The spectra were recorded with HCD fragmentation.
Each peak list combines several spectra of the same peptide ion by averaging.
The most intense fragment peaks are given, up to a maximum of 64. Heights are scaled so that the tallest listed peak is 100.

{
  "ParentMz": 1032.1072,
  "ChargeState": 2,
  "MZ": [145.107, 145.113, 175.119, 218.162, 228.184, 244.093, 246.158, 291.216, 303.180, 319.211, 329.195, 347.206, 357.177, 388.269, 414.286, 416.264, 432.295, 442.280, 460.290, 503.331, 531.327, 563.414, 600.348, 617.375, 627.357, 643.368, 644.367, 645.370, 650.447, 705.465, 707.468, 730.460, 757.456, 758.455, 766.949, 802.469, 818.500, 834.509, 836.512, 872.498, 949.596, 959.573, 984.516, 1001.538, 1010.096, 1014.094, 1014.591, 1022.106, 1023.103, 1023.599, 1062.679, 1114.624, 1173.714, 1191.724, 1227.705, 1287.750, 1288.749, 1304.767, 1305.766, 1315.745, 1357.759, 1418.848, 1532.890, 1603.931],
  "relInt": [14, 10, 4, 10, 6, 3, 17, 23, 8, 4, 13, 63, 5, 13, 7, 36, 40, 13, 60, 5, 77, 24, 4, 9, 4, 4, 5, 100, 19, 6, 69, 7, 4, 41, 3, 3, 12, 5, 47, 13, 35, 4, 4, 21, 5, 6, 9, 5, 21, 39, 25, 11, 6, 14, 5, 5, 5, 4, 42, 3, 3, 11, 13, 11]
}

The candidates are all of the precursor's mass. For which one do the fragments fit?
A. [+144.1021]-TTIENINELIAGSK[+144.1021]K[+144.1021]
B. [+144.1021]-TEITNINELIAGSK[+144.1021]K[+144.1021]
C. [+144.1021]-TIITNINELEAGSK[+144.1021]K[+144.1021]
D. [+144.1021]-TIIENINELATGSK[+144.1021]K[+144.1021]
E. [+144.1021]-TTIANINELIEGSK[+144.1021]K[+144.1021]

Best fit: E

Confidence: 99%
Fragment assignments: {"645.370": "b5", "531.327": "b4", "707.468": "y4", "347.206": "b2", "460.290": "b3", "836.512": "y5", "1305.766": "y9", "758.455": "b6", "432.295": "a3", "1023.599": "parent-NH3²⁺", "949.596": "y6", "1062.679": "y7", "563.414": "y2", "291.216": "y1", "1023.103": "parent-H2O²⁺", "1001.538": "b8", "650.447": "y3", "246.158": "b1", "145.107": "intact tag", "1191.724": "y8", "442.280": "b3-H2O", "1532.890": "y11", "329.195": "b2-H2O", "872.498": "b7", "818.500": "y5-H2O", "1418.848": "y10", "1114.624": "b9", "1603.931": "y12", "218.162": "a1", "617.375": "a5", "730.460": "a6", "1173.714": "y8-H2O", "1227.705": "b10", "357.177": "internal-INE", "1288.749": "y9-NH3", "503.331": "a4", "1287.750": "y9-H2O", "319.211": "a2", "984.516": "b8-NH3", "627.357": "b5-H2O", "766.949": "y11²⁺", "802.469": "y12²⁺", "244.093": "internal-NE"}